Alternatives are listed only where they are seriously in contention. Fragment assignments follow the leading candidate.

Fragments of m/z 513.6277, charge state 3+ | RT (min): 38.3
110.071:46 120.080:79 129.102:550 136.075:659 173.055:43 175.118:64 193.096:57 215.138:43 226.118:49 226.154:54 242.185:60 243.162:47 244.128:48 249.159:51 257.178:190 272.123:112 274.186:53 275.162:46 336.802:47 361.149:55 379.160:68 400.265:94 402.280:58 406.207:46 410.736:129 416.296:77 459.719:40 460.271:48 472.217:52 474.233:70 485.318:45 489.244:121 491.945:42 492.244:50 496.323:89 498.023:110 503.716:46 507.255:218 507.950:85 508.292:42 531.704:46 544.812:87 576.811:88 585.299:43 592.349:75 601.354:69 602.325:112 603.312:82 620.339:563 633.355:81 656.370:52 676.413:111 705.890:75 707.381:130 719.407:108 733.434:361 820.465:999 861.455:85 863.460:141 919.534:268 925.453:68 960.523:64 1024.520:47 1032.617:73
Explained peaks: 136.075 = immonium Y; 215.138 = internal TL; 226.118 = b3-NH3; 226.154 = internal PK; 244.128 = internal VSG; 257.178 = y4^2; 379.160 = internal GGYT; 406.207 = b4; 410.736 = y7^2; 416.296 = y3; 460.271 = y8^2; 489.244 = b5-H2O; 496.323 = y4-NH3; 507.255 = b5; 507.950 = p-NH3^3; 602.325 = b6-H2O; 603.312 = b6-NH3; 620.339 = b6; 676.413 = y5; 705.890 = y13^2; 719.407 = b7; 733.434 = y6; 820.465 = y7; 863.460 = b9; 919.534 = y8; 1032.617 = y9
Hits: {"KGGYTLVSGYPKRL": 0.99}
Chemical formula: C71H115N19O19
Error: -0.3 ppm
Cleavages seen: 9 of 13
Organism: Homo sapiens
Stretches of unproven order: G2-Y4, K12-L14
Likely also present: DGVIKVFNDM(ox)KVR (3+), giving 173.055 = b2; 175.118 = y1; 272.123 = b3; 274.186 = y2; 402.280 = y3; 925.453 = y7; 1024.520 = y8

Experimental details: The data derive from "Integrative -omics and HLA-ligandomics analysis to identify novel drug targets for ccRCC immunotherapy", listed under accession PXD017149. Derived from Homo sapiens. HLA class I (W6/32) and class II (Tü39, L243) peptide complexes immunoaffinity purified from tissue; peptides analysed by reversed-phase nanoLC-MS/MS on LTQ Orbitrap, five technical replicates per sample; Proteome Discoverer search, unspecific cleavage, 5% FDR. No protease step here; the peptides were measured undigested. Recorded with HCD fragmentation (instrument: LTQ Orbitrap).